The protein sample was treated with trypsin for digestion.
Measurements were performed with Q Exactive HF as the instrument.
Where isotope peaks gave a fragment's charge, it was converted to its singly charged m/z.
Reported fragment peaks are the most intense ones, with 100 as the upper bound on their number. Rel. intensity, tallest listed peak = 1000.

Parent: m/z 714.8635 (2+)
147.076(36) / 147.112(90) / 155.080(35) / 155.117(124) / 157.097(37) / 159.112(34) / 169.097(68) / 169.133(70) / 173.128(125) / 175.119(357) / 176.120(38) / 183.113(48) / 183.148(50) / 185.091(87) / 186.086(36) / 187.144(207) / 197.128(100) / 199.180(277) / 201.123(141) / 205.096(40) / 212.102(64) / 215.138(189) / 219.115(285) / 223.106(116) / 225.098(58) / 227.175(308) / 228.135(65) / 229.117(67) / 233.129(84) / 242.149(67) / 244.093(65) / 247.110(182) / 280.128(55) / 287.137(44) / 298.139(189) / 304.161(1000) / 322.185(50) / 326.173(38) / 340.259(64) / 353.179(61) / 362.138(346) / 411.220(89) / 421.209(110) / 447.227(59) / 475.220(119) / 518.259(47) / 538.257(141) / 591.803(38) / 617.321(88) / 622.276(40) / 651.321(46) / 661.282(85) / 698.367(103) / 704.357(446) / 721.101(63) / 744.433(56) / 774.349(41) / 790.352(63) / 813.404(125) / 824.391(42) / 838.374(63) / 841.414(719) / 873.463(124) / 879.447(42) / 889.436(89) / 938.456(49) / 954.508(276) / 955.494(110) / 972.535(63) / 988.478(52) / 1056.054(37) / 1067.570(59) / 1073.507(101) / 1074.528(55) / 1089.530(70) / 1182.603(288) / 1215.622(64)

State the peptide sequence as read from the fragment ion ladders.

From precursor m/z 714.8635 and charge 2+, the neutral mass comes to 1427.712 Da.

y series, read from the C-terminus, starting from water plus a proton (19.018):
y1 175.119: +156.101 = R
y2 304.161: +129.042 = E
y4 518.259: +214.098 = a gap that fits D + V (order open)
y5 617.321: +99.062 = V
y6 704.357: +87.036 = S
y7 841.414: +137.057 = H
y8 954.508: +113.094 = L/I
y10 1182.603: +228.095 = a gap that fits D + L/I, or E + V, or M + P, or N + N (order open)
Delta mass, final y ion to intact peptide (MH+): 246.12 = a gap that fits M(+15.99) + V (order open)

The b series is read from the N-terminus and starts from a proton (1.007):
b2 247.110: +246.103 = a gap that fits M(+15.99) + V (order open)
b3 362.138: +115.028 = D
b4 475.220: +113.082 = L/I

That gives <246.103>DLLHSV<214.098>ER; these steps do not settle the rest. L stands for leucine or isoleucine, which have the same mass.

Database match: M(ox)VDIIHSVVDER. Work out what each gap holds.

M(ox)V weighs 246.104, for the gap of 246.103.
VD weighs 214.095, for the gap of 214.098.
Total: 1427.708 Da calculated, 1427.712 Da from the precursor.

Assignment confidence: 0.99
Fragment annotation: 304.161: y2; 841.414: y7; 704.357: y6; 175.119: y1; 362.138: b3; 227.175: II internal; 1182.603: y10; 219.115: a2; 199.180: II-CO internal; 954.508: y8; 298.139: b3-CH4SO; 247.110: b2; 201.123: DI-CO internal; 475.220: b4; 421.209: y7 2+; 411.220: b4-CH4SO; 617.321: y5; 229.117: DI internal; 447.227: b8-H2O 2+; 1067.570: y9; 225.098: HS internal; 183.113: b2-CH4SO; 518.259: y4; 287.137: y2-NH3; 824.391: y7-NH3; 591.803: y10 2+